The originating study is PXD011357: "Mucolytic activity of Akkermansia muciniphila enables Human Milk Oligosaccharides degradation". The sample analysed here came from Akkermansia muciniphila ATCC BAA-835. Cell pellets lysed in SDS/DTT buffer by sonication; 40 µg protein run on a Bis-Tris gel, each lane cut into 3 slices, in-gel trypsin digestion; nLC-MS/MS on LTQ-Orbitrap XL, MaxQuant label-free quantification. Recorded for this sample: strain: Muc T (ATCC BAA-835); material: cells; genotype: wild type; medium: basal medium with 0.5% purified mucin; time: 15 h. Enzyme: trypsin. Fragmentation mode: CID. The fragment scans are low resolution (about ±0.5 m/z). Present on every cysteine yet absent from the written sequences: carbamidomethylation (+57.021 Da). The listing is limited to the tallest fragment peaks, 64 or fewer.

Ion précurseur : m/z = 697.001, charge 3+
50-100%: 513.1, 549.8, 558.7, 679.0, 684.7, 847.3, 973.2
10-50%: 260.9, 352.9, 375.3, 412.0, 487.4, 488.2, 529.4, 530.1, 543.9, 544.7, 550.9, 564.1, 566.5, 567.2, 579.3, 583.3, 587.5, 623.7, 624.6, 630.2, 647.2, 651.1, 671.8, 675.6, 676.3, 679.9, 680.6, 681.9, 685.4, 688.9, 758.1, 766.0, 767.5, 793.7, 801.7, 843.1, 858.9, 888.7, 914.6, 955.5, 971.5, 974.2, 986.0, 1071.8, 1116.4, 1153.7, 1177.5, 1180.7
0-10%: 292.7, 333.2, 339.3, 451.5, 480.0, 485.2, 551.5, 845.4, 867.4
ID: RTENGATLCIPTAFCSYK (highly likely, 90%)
Calculated monoisotopic mass: 2087.9768 Da
Backbone bonds with an ion: 5 of 17
Explained peaks: 487.4 is y(8)++, 543.9 is y(9)++, 549.8 is b(10)-H2O++, 558.7 is b(10)++, 623.7 is y(10)++, 680.6 is y(11)++, 847.3 is b(15)++, 973.2 is y(8), 974.2 is y(8) iso1, 1116.4 is b(10)